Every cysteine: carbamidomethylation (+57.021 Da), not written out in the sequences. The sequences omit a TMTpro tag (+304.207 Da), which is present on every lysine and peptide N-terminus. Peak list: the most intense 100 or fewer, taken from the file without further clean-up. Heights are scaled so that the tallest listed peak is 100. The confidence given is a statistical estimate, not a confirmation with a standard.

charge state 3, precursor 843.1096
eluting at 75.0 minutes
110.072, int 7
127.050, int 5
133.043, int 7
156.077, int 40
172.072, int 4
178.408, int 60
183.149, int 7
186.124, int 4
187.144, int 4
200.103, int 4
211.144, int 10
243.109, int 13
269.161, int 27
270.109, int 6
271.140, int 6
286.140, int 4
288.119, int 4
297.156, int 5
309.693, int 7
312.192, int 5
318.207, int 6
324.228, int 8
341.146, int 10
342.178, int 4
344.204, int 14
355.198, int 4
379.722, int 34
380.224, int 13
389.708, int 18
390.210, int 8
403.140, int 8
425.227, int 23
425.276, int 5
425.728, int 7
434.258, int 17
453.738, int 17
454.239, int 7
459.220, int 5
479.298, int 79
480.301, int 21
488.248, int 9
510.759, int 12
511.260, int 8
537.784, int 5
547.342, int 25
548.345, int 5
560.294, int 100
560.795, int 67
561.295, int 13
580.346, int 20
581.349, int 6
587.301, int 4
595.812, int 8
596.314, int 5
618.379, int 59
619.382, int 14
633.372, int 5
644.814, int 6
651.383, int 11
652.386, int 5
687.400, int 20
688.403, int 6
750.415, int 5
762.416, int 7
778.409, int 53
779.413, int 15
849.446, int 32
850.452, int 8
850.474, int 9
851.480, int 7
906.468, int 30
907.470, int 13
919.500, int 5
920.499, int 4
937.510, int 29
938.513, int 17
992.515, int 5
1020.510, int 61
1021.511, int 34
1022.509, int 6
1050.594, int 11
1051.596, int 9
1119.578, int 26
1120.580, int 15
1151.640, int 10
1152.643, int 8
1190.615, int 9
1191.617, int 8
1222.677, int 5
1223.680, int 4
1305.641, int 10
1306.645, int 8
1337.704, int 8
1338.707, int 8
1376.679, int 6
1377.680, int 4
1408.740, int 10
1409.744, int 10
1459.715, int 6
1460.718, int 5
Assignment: ELACAGNVADATLSAQATPLLH (prob. 99%)
Modifications: only the fixed ones | Elemental formula: C102[13C]7H180N28[15N]2O36S | Monoisotopic mass: 2526.3073 Da | Mass error: -0.1 ppm | Matched intensity: 65% | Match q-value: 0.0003 | Species: Homo sapiens | Observed mass: 2526.307 Da | Cleavage: one end was not made by the enzyme | Stretches of unproven order: A15-Q16, P19-L20
Assigned peaks: imm(H) 110.072; imm(C(cam)) 133.043; y1 156.077; GN internal 172.072; PL-CO internal 183.149; AQ internal 200.103; PL internal 211.144; AGN internal 243.109; y2 269.161; DAT-H2O internal 270.109; GNV internal 271.140; VAD internal 286.140; DAT internal 288.119; TPL internal 312.192; PLL internal 324.228; AGNV internal 342.178; CAGN internal 403.140; TPLL internal 425.276; b1 434.258; y4 479.298; y4+i 480.301; b2 547.342; b2+i 548.345; y5 580.346; y5+i 581.349; b3 618.379; b3+i 619.382; y6-H2O 633.372; y6 651.383; y6+i 652.386; a4 750.415; y7-NH3 762.416; b4 778.409; b4+i 779.413; b5 849.446; b5+i 850.452; y8 850.474; y8+i 851.480; b6 906.468; b6+i 907.470; y9-H2O 919.500; y9-H2O+i 920.499; y9 937.510; y9+i 938.513; a7 992.515; b7 1020.510; b7+i 1021.511; b7+2i 1022.509; y10 1050.594; y10+i 1051.596; b8 1119.578; b8+i 1120.580; y11 1151.640; y11+i 1152.643; b9 1190.615; b9+i 1191.617; y12 1222.677; y12+i 1223.680; b10 1305.641; b10+i 1306.645; y13 1337.704; y13+i 1338.707; b11 1376.679; b11+i 1377.680; y14 1408.740; y14+i 1409.744; b12-H2O 1459.715; b12-H2O+i 1460.718

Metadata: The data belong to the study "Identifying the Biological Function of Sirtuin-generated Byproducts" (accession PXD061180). organism=Homo sapiens. Conditions of this sample: strain: HCT116; material: cell lysate; extract: soluble fraction after 48-58 °C heat gradient; multiplexed treatments: water control, O-acetyl-ADP-ribose, ADP-ribose, nicotinamide, NAD, AMP (1 mM each). Digest: trypsin. Instrument: Orbitrap Fusion Lumos, HCD.